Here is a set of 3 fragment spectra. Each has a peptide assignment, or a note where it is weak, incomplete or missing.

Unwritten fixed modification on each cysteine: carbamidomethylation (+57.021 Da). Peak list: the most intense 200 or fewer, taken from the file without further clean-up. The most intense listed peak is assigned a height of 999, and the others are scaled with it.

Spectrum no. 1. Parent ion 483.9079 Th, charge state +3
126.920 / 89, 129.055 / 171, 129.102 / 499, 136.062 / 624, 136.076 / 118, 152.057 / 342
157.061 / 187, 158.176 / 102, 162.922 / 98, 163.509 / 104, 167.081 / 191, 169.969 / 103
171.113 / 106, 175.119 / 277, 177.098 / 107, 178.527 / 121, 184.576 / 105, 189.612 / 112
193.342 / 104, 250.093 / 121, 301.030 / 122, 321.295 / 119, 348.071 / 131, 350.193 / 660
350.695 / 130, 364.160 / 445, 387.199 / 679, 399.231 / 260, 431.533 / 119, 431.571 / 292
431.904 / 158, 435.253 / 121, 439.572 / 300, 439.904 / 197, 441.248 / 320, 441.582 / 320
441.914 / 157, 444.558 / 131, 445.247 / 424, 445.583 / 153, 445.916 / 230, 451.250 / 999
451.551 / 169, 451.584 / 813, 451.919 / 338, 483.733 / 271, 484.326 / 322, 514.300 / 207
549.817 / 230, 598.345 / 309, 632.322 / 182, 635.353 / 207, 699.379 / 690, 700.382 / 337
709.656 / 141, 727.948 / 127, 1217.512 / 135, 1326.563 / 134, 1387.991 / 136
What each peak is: 175.119 -> y1; 387.199 -> y3; 699.379 -> y6; 350.193 -> y6^2+; 514.300 -> y9^2+; 549.817 -> y10^2+; 598.345 -> y11^2+; 399.231 -> y11^3+; 157.061 -> b2-H3PO4; 451.250 -> prec-H3PO4^3+; 350.695 -> y6^2+ isotope; 451.584 -> prec-H3PO4^3+ isotope; 451.919 -> prec-H3PO4^3+ 2nd isotope; 700.382 -> y6 isotope
Sequence: SS[+79.9663]PATKVPSKPDR (likely); S[+79.9663]SPATKVPSKPDR (unlikely)
These differ only in where the modification sits.

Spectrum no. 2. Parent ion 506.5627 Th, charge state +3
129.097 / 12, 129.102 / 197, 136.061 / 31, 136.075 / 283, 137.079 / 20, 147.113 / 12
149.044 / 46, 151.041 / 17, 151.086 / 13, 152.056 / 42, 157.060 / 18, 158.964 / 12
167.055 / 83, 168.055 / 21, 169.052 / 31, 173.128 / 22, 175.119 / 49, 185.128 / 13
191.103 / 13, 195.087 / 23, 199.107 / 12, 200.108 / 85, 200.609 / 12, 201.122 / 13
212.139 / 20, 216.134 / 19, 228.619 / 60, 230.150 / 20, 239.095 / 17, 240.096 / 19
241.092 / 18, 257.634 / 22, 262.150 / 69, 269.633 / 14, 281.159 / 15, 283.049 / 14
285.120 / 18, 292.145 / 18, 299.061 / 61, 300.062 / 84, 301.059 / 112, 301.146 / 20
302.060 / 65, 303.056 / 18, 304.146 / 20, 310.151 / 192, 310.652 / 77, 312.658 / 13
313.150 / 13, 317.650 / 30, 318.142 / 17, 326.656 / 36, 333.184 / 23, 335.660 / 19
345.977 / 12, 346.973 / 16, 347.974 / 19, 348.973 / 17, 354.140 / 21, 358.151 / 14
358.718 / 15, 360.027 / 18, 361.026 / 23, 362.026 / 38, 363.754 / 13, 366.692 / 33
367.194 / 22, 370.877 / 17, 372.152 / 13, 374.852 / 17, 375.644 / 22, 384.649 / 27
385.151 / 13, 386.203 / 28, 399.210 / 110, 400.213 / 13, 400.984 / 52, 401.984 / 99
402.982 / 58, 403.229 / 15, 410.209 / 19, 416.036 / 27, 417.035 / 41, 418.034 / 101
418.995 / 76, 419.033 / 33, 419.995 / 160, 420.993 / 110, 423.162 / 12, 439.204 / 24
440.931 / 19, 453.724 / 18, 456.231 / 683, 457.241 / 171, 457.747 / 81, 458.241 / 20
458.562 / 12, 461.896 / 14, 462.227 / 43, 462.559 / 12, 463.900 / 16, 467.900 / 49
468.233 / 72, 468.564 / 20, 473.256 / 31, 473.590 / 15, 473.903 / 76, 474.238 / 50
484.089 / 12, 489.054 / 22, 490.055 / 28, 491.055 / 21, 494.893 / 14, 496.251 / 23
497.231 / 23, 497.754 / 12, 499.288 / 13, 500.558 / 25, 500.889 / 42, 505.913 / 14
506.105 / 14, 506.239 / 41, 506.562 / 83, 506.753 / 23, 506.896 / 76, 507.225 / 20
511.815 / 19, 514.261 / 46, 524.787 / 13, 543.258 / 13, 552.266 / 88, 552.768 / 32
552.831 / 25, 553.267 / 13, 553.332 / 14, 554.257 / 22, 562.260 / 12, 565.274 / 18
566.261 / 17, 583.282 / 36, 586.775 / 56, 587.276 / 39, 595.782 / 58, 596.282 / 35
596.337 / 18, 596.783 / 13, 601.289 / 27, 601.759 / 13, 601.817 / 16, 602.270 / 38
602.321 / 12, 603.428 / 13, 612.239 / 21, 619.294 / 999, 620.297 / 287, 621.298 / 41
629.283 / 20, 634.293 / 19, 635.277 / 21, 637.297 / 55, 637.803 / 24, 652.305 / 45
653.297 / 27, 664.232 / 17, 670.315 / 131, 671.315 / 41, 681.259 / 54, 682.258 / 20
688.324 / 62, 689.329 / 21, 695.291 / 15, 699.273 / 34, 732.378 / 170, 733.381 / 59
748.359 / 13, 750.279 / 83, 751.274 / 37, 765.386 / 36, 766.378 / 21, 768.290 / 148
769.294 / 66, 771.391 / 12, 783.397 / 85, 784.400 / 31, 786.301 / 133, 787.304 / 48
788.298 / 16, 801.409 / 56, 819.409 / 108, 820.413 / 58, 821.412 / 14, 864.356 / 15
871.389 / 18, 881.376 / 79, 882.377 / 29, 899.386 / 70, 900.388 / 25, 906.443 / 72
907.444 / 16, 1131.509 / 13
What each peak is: 175.119 -> y1; 262.150 -> y2; 399.210 -> y3; 200.108 -> y3^2+; 456.231 -> y4; 228.619 -> y4^2+; 619.294 -> y5; 310.151 -> y5^2+; 732.378 -> y6; 366.692 -> y6^2+; 819.409 -> y7; 410.209 -> y7^2+; 906.443 -> y8; 453.724 -> y8^2+; 695.291 -> y12^2+; 230.150 -> b2; 612.239 -> b5; 699.273 -> b6; 786.301 -> b7; 899.386 -> b8; 191.103 -> y3-H2O^2+; 439.204 -> y4-NH3; 602.270 -> y5-NH3; 552.266 -> y10-H3PO4^2+; 595.782 -> y11-H3PO4^2+; 212.139 -> b2-H2O; 386.203 -> b4-H3PO4; 514.261 -> b5-H3PO4; 257.634 -> b5-H3PO4^2+; 601.289 -> b6-H3PO4; 681.259 -> b6-H2O; 688.324 -> b7-H3PO4; 768.290 -> b7-H2O; 384.649 -> b7-H2O^2+; 801.409 -> b8-H3PO4; 881.376 -> b8-H2O; 871.389 -> a8; 473.903 -> prec-H3PO4^3+; 500.558 -> prec-H2O^3+; 500.889 -> prec-NH3^3+; 506.562 -> prec^3+; 173.128 -> internal SI-CO; 195.087 -> internal GH; 201.122 -> internal SI; 358.151 -> internal YGH; 136.075 -> immonium Y; 137.079 -> immonium Y isotope; 200.609 -> y3^2+ isotope; 310.652 -> y5^2+ isotope; 367.194 -> y6^2+ isotope; 385.151 -> b7-H2O^2+ isotope; 400.213 -> y3 isotope; 457.241 -> y4 isotope; 458.241 -> y4 2nd isotope; 474.238 -> prec-H3PO4^3+ isotope; 506.896 -> prec^3+ isotope; 507.225 -> prec^3+ 2nd isotope; 552.768 -> y10-H3PO4^2+ isotope; 553.267 -> y10-H3PO4^2+ 2nd isotope; 596.282 -> y11-H3PO4^2+ isotope; 596.783 -> y11-H3PO4^2+ 2nd isotope; 620.297 -> y5 isotope; 621.298 -> y5 2nd isotope; 682.258 -> b6-H2O isotope; 689.329 -> b7-H3PO4 isotope; 733.381 -> y6 isotope; 769.294 -> b7-H2O isotope; 787.304 -> b7 isotope; 788.298 -> b7 2nd isotope; 820.413 -> y7 isotope; 821.412 -> y7 2nd isotope; 882.377 -> b8-H2O isotope; 900.388 -> b8 isotope; 907.444 -> y8 isotope
Sequence: KTSS[+79.9663]QSSIYGHSR (likely); KTS[+79.9663]SQSSIYGHSR (unlikely)
These differ only in where the modification sits.

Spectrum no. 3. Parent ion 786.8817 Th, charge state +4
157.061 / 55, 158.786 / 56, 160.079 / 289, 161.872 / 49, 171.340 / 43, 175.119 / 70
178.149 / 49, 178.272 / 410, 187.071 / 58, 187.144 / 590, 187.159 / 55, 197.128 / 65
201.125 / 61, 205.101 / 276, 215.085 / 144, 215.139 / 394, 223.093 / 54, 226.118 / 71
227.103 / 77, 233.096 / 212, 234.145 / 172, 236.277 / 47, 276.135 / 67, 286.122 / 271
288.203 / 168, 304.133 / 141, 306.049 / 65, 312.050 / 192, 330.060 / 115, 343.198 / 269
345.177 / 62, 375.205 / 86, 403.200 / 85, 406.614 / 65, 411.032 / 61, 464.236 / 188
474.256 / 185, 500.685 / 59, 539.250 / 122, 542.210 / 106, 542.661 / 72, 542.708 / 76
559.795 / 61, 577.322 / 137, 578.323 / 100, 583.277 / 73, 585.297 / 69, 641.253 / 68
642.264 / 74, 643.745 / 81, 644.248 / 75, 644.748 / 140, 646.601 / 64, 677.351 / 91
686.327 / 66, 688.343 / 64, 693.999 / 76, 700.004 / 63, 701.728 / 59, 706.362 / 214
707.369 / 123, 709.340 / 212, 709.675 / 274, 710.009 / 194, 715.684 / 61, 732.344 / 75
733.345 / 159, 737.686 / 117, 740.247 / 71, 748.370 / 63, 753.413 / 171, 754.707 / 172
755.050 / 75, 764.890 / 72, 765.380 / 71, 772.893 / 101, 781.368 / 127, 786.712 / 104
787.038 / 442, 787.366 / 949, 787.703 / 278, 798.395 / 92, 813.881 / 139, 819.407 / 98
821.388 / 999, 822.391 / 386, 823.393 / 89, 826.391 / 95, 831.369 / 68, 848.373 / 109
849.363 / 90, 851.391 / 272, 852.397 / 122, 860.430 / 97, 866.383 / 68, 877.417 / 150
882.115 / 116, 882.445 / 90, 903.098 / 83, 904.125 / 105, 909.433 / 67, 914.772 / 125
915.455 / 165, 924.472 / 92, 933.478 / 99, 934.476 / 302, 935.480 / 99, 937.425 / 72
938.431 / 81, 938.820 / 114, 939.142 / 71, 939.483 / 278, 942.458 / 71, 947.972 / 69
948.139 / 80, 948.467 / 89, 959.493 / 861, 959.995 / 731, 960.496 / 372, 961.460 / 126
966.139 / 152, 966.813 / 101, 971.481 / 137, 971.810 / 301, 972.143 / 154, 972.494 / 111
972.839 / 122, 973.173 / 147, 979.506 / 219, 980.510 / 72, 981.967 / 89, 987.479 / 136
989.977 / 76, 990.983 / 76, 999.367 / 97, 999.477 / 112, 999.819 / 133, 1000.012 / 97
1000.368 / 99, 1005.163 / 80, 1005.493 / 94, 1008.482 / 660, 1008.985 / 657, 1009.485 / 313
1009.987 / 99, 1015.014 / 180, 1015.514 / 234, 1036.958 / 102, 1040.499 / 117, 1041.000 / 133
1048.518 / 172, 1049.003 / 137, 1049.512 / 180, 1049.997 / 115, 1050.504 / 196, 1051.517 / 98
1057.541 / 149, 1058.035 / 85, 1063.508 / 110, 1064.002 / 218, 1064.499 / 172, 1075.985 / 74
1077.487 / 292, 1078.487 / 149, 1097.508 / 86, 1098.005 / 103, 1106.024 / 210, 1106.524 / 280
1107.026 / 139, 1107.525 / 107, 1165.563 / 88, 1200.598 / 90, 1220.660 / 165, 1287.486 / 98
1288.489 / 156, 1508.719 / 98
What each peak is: 234.145 -> y2; 464.236 -> y4; 577.322 -> y5; 706.362 -> y6; 821.388 -> y7; 934.476 -> y8; 1048.518 -> y9; 914.772 -> y24^3+; 971.481 -> y26^3+; 1005.163 -> y27^3+; 233.096 -> b2; 304.133 -> b3; 403.200 -> b4; 1508.719 -> b13; 1049.003 -> b19^2+; 1106.024 -> b20^2+; 737.686 -> b20^3+; 345.177 -> y3-H2O; 915.455 -> y17-NH3^2+; 215.085 -> b2-H2O; 286.122 -> b3-H2O; 1200.598 -> b11-H3PO4; 1000.012 -> b19-H3PO4^2+; 1040.499 -> b19-NH3^2+; 1097.508 -> b20-NH3^2+; 205.101 -> a2; 276.135 -> a3; 375.205 -> a4; 578.323 -> y5 isotope; 707.369 -> y6 isotope; 822.391 -> y7 isotope; 823.393 -> y7 2nd isotope; 935.480 -> y8 isotope; 971.810 -> y26^3+ isotope; 972.143 -> y26^3+ 2nd isotope; 972.494 -> y26^3+ 3rd isotope; 1005.493 -> y27^3+ isotope; 1041.000 -> b19-NH3^2+ isotope; 1049.512 -> b19^2+ isotope; 1049.997 -> b19^2+ 2nd isotope; 1050.504 -> b19^2+ 3rd isotope; 1098.005 -> b20-NH3^2+ isotope; 1106.524 -> b20^2+ isotope; 1107.026 -> b20^2+ 2nd isotope; 1107.525 -> b20^2+ 3rd isotope
Sequence: MTAVINNHLHS[+79.9663]PLKASTSNNLDELTESK (probable); MTAVINNHLHSPLKAS[+79.9663]TSNNLDELTESK (unlikely)
These differ only in where the modification sits.
Monoisotopic mass: 3143.4958 Da
Intensity explained: 28%

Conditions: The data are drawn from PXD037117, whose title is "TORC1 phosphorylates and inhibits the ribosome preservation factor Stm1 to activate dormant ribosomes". Species in the dataset: Saccharomyces cerevisiae and Homo sapiens. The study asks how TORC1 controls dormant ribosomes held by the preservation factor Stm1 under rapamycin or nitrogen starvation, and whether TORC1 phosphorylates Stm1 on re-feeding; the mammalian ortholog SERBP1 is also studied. Which instrument? Orbitrap Fusion Lumos.